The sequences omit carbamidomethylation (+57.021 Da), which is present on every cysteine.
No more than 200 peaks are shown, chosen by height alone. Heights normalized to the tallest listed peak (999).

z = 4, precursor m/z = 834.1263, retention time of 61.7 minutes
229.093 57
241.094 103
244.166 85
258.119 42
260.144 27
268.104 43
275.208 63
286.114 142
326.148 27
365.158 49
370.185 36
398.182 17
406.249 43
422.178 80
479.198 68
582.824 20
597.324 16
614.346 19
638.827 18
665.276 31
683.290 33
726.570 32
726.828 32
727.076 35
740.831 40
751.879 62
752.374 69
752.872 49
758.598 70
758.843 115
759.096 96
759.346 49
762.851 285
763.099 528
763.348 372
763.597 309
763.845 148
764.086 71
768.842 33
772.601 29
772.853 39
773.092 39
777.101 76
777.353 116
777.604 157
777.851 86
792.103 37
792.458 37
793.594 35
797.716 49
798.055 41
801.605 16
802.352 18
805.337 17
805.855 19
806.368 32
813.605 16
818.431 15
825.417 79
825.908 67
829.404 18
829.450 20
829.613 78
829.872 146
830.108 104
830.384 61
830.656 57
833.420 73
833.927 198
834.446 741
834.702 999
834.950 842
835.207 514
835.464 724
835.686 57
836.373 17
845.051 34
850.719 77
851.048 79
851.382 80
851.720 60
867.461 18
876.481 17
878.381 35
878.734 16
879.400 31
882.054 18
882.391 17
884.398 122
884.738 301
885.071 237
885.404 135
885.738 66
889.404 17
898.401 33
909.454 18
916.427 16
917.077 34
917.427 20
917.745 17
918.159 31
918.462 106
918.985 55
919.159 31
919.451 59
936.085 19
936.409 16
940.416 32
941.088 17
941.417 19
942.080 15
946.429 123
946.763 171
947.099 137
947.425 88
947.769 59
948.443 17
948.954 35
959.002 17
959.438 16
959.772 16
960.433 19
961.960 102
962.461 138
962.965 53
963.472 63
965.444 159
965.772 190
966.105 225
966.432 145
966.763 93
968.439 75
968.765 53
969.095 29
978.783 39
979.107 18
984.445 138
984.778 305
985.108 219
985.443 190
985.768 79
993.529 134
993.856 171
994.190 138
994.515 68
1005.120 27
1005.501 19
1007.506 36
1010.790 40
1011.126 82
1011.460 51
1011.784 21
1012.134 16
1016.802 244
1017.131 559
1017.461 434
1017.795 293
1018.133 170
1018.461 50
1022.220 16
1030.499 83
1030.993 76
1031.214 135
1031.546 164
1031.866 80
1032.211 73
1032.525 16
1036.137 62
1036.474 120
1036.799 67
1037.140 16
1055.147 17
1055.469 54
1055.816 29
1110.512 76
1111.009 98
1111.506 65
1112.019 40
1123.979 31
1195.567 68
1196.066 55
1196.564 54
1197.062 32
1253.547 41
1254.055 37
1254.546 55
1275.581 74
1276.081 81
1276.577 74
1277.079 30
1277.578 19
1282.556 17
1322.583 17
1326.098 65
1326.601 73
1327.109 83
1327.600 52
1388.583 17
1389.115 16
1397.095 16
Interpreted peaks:
275.208,y2
406.249,y3
614.346,y5
876.481,y7
1005.501,y8
638.827,y10^2
751.879,y12^2
825.417,y13^2
918.462,y14^2
961.960,y15^2
1030.499,y16^2
1110.512,y17^2
1195.567,y19^2
1275.581,y20^2
850.719,y20^3
1326.098,y21^2
884.398,y21^3
946.429,y22^3
965.444,y23^3
984.445,y24^3
1016.802,y25^3
229.093,b4
286.114,b5
683.290,b9
597.324,y5-NH3
909.454,y14-H2O^2
268.104,b5-H2O
365.158,b6-H2O
422.178,b7-H2O
479.198,b8-H2O
665.276,b9-H2O
258.119,a5
829.613,precursor-H2O^4
829.872,precursor-NH3^4
398.182,int. PGGW
752.374,y12^2+i
752.872,y12^2+2i
851.048,y20^3+i
851.382,y20^3+2i
851.720,y20^3+3i
884.738,y21^3+i
885.071,y21^3+2i
885.404,y21^3+3i
946.763,y22^3+i
947.099,y22^3+2i
947.425,y22^3+3i
962.461,y15^2+i
962.965,y15^2+2i
963.472,y15^2+3i
965.772,y23^3+i
966.105,y23^3+2i
966.432,y23^3+3i
984.778,y24^3+i
985.108,y24^3+2i
985.443,y24^3+3i
1017.131,y25^3+i
1017.461,y25^3+2i
1017.795,y25^3+3i
1030.993,y16^2+i
1111.009,y17^2+i
1111.506,y17^2+2i
1196.066,y19^2+i
1196.564,y19^2+2i
1197.062,y19^2+3i
1276.081,y20^2+i
1276.577,y20^2+2i
1277.079,y20^2+3i
1326.601,y21^2+i
1327.109,y21^2+2i
1327.600,y21^2+3i
Interpretation: GGGGGPGGWTCGLCHSWFPERDEYVAHMKK
Probability: 0.99
Modified residues: only the fixed ones
Mass error: +1.8 ppm
Matched intensity: 40%
Taxon: Homo sapiens
Order not fixed by the main ion series: G12-L13, P19-E20, R21-D22, Y24-V25, A26-H27

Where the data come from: Species: Homo sapiens. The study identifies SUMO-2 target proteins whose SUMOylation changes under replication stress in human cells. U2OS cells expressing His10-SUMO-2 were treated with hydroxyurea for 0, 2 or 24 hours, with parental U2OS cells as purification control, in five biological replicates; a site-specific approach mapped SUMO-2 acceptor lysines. The sample: strain: U2OS; treatment: untreated; time: 0 h; extract: His10-SUMO-2 conjugate purification (denaturing). Digestion was done with trypsin. For these spectra the fragmentation method was HCD.